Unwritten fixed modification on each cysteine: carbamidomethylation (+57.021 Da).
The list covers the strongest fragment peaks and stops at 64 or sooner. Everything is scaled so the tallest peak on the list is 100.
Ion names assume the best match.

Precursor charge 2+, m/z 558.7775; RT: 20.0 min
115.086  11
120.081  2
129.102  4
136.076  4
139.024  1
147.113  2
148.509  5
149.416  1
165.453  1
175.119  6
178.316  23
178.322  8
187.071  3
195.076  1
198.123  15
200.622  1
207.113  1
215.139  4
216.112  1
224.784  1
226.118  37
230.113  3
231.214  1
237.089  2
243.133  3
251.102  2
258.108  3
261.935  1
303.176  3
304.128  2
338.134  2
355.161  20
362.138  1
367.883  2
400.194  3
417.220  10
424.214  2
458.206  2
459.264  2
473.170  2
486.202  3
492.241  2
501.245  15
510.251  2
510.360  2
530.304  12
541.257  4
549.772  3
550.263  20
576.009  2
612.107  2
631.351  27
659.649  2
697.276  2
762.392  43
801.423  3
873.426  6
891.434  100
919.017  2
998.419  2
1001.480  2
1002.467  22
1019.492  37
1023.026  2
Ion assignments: y1 175.119; a2 198.123; int TL 215.139; b2 226.118; int QE-CO 230.113; int QE 258.108; y2 303.176; b3-NH3 338.134; b3 355.161; int EMT 362.138; y3-NH3 400.194; y3 417.220; a4 458.206; b4 486.202; y8-H2O 2+ 501.245; y8 2+ 510.251; y4 530.304; precursor-H2O 2+ 549.772; precursor-NH3 2+ 550.263; y5 631.351; y6 762.392; y7-H2O 873.426; y7 891.434; y8-H2O 1001.480; y8-NH3 1002.467; y8 1019.492
Call: PQEMTLNQR
ID confidence: very strong
Molecular formula: C45H77N15O16S; Monoisotopic mass: 1115.5393 Da; Matched intensity: 78%; Cleavages seen: 8 of 8

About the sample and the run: Sample conditions: organism: Homo sapiens; method: Orbitrap Fusion Lumos, trypsin digest, EThcD. Protein cleavage by trypsin. The spectra were recorded with HCD fragmentation.